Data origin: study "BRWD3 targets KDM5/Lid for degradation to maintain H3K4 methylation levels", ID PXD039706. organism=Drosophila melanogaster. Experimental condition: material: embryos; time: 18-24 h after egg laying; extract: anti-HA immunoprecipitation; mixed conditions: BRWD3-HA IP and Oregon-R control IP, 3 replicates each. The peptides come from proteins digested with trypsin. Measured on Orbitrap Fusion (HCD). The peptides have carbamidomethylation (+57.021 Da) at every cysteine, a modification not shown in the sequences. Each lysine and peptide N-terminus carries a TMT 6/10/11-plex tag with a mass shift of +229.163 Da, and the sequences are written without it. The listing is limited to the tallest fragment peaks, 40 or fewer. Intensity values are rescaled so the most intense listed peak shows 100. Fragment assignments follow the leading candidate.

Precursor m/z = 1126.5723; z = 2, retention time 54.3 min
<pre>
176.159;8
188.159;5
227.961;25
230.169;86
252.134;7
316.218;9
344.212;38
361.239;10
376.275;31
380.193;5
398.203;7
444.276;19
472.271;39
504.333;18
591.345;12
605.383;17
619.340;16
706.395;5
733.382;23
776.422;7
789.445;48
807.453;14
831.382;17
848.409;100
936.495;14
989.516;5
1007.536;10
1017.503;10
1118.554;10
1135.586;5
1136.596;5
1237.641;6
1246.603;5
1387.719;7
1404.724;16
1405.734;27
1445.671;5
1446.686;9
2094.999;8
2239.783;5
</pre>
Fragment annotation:
m/z 230.169: cleaved tag
m/z 316.218: a1
m/z 344.212: b1
m/z 376.275: y1
m/z 398.203: internal-PATQ
m/z 444.276: a2
m/z 472.271: b2
m/z 504.333: y2
m/z 591.345: a3
m/z 605.383: y3
m/z 619.340: b3
m/z 733.382: b4
m/z 789.445: y4-H2O
m/z 807.453: y4
m/z 831.382: b5-NH3
m/z 848.409: b5
m/z 936.495: y5
m/z 989.516: y6-H2O
m/z 1007.536: y6
m/z 1118.554: y7-NH3
m/z 1135.586: y7
m/z 1136.596: y7 M+1
m/z 1387.719: y10-NH3
m/z 1404.724: y10
m/z 1405.734: y10 M+1
m/z 1445.671: b11
Call: NQFNDPATQAEW[+15.9949]TQK
Conf.: 90%
Modified residues: oxidation on W12
Precursor error: +1.1 ppm
Matched intensity: 84%
Backbone bonds with an ion: 12 of 14
Observed mass: 2251.130 Da
Order not fixed by the main ion series: P6-T8